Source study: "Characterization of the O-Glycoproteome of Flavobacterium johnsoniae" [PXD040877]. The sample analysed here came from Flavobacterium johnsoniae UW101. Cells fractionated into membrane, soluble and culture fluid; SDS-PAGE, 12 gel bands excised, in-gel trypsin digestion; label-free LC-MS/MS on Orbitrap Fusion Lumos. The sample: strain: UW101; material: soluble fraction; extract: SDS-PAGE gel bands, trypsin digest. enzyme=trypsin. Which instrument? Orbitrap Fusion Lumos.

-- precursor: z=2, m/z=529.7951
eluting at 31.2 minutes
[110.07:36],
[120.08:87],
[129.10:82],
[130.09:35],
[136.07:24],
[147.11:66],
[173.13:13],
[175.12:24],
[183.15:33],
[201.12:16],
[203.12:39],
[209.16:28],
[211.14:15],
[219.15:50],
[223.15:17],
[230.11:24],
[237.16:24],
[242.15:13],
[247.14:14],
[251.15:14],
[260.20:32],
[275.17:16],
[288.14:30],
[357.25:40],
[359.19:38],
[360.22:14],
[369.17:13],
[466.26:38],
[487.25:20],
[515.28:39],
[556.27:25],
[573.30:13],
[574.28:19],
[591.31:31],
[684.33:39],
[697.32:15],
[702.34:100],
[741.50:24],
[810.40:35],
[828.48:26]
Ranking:
1. [+26.0157]-PLYSSQPLK [0.90]
Mods: an acetaldehyde adduct on the N-terminus; Monoisotopic mass: 1057.5808 Da; Error: -4.9 ppm; Matched intensity: 46%; Bonds covered: 6 of 8; Protein: Cysteine--tRNA ligase (cysS, A5FHM5); Protein positions: 2-10; Observed mass: 1057.576 Da; Stretches of unproven order: P1-L2, Y3-S4
Ion assignments:
| m/z | ion |
|---|---|
| 702.34 | b6 |
| 129.10 | y1-H2O |
| 147.11 | y1 |
| 219.15 | b2-H2O |
| 357.25 | y3 |
| 684.33 | b6-H2O |
| 130.09 | y1-NH3 |
| 260.20 | y2 |
| 209.16 | a2 |
| 556.27 | b5-H2O |
| 136.07 | immonium Y |
| 237.16 | b2 |
| 487.25 | b4 |
| 574.28 | b5 |